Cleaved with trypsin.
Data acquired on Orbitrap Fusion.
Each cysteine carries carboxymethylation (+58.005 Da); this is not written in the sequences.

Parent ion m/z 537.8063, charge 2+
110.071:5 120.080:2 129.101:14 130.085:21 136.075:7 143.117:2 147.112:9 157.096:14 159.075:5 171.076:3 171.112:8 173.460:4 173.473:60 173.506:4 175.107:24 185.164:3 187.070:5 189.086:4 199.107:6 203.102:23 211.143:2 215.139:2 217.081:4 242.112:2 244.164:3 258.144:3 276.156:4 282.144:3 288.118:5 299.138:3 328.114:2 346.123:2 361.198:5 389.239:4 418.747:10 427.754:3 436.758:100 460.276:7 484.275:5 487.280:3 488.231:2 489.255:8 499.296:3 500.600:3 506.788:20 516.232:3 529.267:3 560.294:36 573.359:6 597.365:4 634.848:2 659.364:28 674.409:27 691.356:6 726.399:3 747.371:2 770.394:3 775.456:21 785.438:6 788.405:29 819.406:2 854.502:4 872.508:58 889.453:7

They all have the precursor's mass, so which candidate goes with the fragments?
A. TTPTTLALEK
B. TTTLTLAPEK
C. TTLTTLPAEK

Option A: TTPTTLALEK. Ion types: b and y; matched: 11 for A, 6 for B and 6 for C.

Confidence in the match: 99%
Explained peaks: 147.112 y_1; 276.156 y_2; 389.239 y_3; 460.276 y_4; 573.359 y_5; 674.409 y_6; 775.456 y_7; 872.508 y_8; 436.758 y_8²⁺; 487.280 y_9²⁺; 203.102 b_2; 129.101 y_1-H2O; 130.085 y_1-NH3; 258.144 y_2-H2O; 854.502 y_8-H2O; 427.754 y_8-H2O²⁺; 282.144 b_3-H2O; 175.107 a_2; 171.112 int TP-CO; 199.107 int TP; 215.139 int TL; 484.275 int PTTLA